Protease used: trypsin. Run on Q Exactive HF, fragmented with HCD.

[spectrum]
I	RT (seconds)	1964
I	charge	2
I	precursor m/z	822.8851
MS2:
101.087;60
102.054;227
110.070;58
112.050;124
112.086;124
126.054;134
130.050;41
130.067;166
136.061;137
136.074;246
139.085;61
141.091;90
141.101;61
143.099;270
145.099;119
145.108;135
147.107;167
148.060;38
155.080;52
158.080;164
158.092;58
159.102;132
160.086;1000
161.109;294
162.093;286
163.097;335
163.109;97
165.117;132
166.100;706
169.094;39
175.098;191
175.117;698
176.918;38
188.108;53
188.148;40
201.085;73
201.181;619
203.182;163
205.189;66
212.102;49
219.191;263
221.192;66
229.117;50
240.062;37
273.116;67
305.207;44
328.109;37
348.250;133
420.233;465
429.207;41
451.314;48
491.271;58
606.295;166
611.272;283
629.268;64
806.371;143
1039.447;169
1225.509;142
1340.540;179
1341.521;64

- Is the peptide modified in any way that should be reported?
  Reportable modification: yes; an iTRAQ 8-plex tag on the N-terminus.

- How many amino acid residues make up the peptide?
  12 residues in total.

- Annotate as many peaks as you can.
  * 102.054 = imm E
* 112.086 = imm R-NH3
* 136.074 = imm Y
* 158.092 = y1-NH3
* 175.117 = y1
* 273.116 = y2-NH3
* 305.207 = cleaved tag
* 420.233 = b1
* 491.271 = b2
* 606.295 = b3
* 611.272 = y5
* 806.371 = b5
* 1039.447 = y9
* 1225.509 = y11

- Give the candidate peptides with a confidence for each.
  1. (itraq8)-DADAELDSAYDR | almost certain

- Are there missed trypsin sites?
  No site was missed.